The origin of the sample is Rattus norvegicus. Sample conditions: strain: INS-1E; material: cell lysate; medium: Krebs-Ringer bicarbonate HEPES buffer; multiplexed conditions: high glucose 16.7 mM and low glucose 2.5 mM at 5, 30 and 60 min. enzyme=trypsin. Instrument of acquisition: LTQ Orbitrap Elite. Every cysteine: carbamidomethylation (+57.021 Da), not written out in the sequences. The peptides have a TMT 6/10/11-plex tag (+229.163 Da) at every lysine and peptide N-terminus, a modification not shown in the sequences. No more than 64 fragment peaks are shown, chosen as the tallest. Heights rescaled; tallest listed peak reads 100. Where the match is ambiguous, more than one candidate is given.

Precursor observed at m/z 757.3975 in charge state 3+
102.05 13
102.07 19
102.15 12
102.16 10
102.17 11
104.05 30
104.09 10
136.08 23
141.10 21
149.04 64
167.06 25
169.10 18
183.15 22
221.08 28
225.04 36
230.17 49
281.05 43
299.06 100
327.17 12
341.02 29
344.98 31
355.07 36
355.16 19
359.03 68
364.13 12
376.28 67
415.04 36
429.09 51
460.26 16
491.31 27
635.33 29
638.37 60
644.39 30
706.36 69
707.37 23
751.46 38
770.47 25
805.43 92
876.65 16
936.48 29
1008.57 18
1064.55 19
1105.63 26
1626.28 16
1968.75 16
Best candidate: EEFAVMQTPAGELFDK (confident, 99%)
Share of listed intensity explained: 38%
Backbone bonds with an ion: 9 of 15
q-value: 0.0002
Observed mass: 2269.171 Da
Residues the ladder does not order: E1-F3, Q7-P9, A10-E12
Peak identities:
  104.05 immonium M
  230.17 intact tag
  327.17 internal QTP
  355.16 internal PAGE
  376.28 y1
  460.26 a2
  491.31 y2
  635.33 b3
  638.37 y3
  706.36 b4
  751.46 y4
  805.43 b5
  936.48 b6
  1008.57 y7